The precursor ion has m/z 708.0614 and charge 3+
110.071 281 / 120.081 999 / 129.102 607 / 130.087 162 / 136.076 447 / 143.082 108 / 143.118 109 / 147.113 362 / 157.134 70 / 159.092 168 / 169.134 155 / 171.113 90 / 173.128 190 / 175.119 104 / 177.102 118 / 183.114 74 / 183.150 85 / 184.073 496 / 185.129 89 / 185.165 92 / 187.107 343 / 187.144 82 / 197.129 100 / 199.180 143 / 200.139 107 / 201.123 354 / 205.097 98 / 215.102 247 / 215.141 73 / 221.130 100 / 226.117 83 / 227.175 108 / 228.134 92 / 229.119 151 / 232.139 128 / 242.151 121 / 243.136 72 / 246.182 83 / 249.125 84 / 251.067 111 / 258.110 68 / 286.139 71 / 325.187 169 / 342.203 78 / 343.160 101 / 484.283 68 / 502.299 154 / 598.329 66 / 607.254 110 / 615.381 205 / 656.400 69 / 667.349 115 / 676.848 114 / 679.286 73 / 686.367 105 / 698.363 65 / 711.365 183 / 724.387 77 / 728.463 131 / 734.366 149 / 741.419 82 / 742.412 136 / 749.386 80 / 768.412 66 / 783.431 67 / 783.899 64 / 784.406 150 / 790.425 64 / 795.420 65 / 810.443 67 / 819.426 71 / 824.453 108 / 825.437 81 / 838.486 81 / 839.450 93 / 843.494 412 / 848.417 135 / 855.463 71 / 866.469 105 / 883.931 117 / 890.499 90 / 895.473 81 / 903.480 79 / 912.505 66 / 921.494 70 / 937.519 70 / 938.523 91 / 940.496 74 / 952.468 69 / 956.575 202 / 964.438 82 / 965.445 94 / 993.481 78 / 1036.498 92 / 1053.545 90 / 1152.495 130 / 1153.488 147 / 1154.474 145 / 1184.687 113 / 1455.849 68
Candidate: DVQPVQTGLDLLDILQQVK, 99%
PTMs: none
Chemical formula: C94H160N24O31
Bond coverage: 11 of 18
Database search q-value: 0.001
Species: Mus musculus
Precursor neutral mass: 2121.162 Da
Order not fixed by the main ion series: D1-V2, P4-Q6, T7-L9, D10-L11
Peak identities: 129.102: y1-H2O, 130.087: y1-NH3, 147.113: y1, 187.107: a2, 215.102: b2, 243.136: y4-NH3++, 246.182: y2, 286.139: GLD internal, 325.187: VQP internal, 342.203: LDL internal, 343.160: b3, 502.299: y4, 615.381: y5, 667.349: b6, 728.463: y6, 843.494: y7, 956.575: y8, 1036.498: b10-NH3, 1184.687: y10, 1455.849: y13

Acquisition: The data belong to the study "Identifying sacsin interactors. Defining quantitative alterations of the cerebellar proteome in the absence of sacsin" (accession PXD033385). The study covers Homo sapiens and Mus musculus. Sample details: strain: C57BL/6; material: cerebellum; genotype: Sacs knockout; extract: whole tissue lysate (8 M urea); method: Orbitrap Exploris 480. Protein digestion was performed with trypsin. These are HCD spectra.